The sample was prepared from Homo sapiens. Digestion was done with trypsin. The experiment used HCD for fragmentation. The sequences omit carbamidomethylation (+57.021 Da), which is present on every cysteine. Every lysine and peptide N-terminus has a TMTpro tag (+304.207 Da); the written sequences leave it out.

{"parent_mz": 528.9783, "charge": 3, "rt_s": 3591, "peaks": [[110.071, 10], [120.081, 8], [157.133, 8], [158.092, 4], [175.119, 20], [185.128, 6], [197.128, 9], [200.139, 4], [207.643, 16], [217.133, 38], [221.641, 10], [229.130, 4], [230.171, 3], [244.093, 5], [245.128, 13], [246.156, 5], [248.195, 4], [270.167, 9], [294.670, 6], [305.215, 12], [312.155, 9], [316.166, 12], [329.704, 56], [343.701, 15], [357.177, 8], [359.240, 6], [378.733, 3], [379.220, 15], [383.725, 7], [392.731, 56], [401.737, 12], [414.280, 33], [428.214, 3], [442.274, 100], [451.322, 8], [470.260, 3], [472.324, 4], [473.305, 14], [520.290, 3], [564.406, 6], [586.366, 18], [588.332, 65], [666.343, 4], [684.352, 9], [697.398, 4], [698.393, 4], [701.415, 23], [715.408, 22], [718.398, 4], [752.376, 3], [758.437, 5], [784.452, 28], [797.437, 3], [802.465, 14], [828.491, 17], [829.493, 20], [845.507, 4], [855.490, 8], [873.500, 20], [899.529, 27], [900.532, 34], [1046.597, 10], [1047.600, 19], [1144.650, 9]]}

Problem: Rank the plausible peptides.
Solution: HPFAIENIIAR, probability 99%

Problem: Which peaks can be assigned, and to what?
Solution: 175.119 (y1 +R), 246.156 (y2 +A), 359.240 (y3 +I), 472.324 (y4 +I), 586.366 (y5 +N), 715.408 (y6 +E), 828.491 (y7 +I), 899.529 (y8 +A), 1046.597 (y9 +F), 442.274 (b1 +H), 221.641 (b1^2), 270.167 (b2^2 +P), 343.701 (b3^2 +F), 379.220 (b4^2 +A), 158.092 (y1-17), 229.130 (y2-17), 697.398 (y6-18), 414.280 (a1), 316.166 (internal-PFA), 357.177 (internal-IEN), 428.214 (internal-AIEN), 470.260 (internal-IENI), 110.071 (Imm-H), 120.081 (Imm-F), 305.215 (cleaved tag)